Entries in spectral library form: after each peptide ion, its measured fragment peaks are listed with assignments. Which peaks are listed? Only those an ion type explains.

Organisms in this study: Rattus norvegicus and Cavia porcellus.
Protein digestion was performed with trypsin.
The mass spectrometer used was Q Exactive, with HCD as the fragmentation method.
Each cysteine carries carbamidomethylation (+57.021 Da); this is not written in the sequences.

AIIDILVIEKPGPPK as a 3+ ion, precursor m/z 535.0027
[129.1029]=100 = y1-H2O
[130.0869]=25 = y1-NH3
[147.1134]=41 = y1
[157.1342]=97 = a2
[185.1294]=30 = b2
[226.1555]=16 = y2-H2O
[244.1664]=41 = y2
[341.2198]=41 = y3
[342.2021]=66 = int(IID)
[398.2443]=14 = y4
[441.2746]=12 = int(DILV)
[495.2947]=95 = y5
[623.3925]=21 = y6
[752.4332]=28 = y7
[865.5181]=47 = y8
[964.5867]=31 = y9
Reliability: 99%

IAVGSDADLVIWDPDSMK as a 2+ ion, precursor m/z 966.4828
[147.1134]=17 = y1
[157.1342]=16 = a2
[185.1292]=31 = b2
[261.1244]=7 = y2-NH3
[278.1540]=7 = y2
[282.1098]=7 = int(PDS-H2O)
[300.1203]=15 = int(PDS)
[359.1575]=7 = int(VGSD)
[365.1869]=24 = y3
[559.2507]=13 = y5-H2O
[577.2675]=100 = y5
[593.3080]=10 = y10-H2O++
[692.2923]=15 = y6
[878.3704]=14 = y7
[991.4581]=15 = y8
[1090.5214]=9 = y9
Reliability: 99%

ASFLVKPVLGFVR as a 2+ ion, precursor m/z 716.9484
[120.0819]=100 = imm. F
[158.0938]=8 = y1-NH3
[159.0779]=6 = b2
[175.1205]=37 = y1
[288.1368]=31 = b3-H2O
[306.1475]=17 = b3
[391.2393]=7 = a4
[419.2327]=7 = b4
[787.4896]=42 = y7
[915.5872]=15 = y8
[1014.6553]=10 = y9
Reliability: 99%